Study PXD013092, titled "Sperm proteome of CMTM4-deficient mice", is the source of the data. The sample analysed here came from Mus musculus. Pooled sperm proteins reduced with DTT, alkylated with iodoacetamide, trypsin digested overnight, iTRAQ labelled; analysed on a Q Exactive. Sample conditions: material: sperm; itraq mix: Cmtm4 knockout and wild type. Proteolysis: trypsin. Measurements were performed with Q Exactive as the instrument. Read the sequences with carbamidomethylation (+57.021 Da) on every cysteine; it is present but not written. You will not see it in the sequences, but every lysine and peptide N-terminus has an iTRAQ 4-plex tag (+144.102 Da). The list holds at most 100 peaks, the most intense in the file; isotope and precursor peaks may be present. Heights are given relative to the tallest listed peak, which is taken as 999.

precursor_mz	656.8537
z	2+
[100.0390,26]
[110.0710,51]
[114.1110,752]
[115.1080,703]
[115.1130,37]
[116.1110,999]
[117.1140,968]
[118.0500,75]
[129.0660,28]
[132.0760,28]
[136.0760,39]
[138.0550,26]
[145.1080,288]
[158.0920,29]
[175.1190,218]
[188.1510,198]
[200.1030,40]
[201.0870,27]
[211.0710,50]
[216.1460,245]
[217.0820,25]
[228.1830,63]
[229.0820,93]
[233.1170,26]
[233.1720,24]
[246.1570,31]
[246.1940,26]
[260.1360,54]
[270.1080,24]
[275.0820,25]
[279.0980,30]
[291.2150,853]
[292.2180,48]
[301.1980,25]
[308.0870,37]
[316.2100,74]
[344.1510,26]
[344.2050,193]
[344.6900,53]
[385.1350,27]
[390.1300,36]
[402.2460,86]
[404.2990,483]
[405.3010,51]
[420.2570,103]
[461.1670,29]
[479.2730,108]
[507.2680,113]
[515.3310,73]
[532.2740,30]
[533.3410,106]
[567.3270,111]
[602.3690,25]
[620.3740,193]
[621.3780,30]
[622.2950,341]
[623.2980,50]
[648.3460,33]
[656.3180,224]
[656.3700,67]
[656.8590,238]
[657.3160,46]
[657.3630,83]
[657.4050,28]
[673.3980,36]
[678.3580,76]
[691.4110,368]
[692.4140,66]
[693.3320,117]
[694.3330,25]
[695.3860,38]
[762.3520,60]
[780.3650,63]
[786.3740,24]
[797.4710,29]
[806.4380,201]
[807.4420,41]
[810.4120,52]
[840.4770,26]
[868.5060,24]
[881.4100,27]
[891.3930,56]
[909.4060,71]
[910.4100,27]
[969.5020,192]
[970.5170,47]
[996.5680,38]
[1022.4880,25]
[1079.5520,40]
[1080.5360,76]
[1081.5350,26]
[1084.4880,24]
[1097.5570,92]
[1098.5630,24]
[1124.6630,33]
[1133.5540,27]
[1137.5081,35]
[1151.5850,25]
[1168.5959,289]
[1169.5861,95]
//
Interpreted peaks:
114.1110 → tag reporter
115.1080 → tag reporter
115.1130 → tag reporter
116.1110 → tag reporter
117.1140 → tag reporter
136.0760 → Imm-Y
145.1080 → cleaved tag
188.1510 → a1+
216.1460 → b1+
217.0820 → internal-SE
279.0980 → internal-YD
291.2150 → y1+
292.2180 → y1+ M+1
316.2100 → a2+
344.2050 → b2+
404.2990 → y2+
405.3010 → y2+ M+1
479.2730 → a3+
507.2680 → b3+
515.3310 → y3-H2O+
533.3410 → y3+
602.3690 → y4-H2O+
620.3740 → y4+
621.3780 → y4+ M+1
622.2950 → b4+
623.2980 → b4+ M+1
648.3460 → parent-NH3++
673.3980 → y5-H2O+
691.4110 → y5+
692.4140 → y5+ M+1
693.3320 → b5+
694.3330 → b5+ M+1
762.3520 → b6-H2O+
780.3650 → b6+
806.4380 → y6+
807.4420 → y6+ M+1
881.4100 → a7+
891.3930 → b7-H2O+
909.4060 → b7+
910.4100 → b7+ M+1
969.5020 → y7+
1022.4880 → b8+
1079.5520 → y8-H2O+
1080.5360 → y8-NH3+
1081.5350 → y8-NH3+ M+1
1097.5570 → y8+
1098.5630 → y8+ M+1
Shortlist:
#1 AQYDASELK | 0.99
Modifications: only the fixed ones
Molecular formula: C52[13C]6H93N13[15N]2O19
Theoretical neutral mass: 1311.6914 Da
Share of listed intensity explained: 74%
Organism: Mus musculus
Neutral mass: 1311.693 Da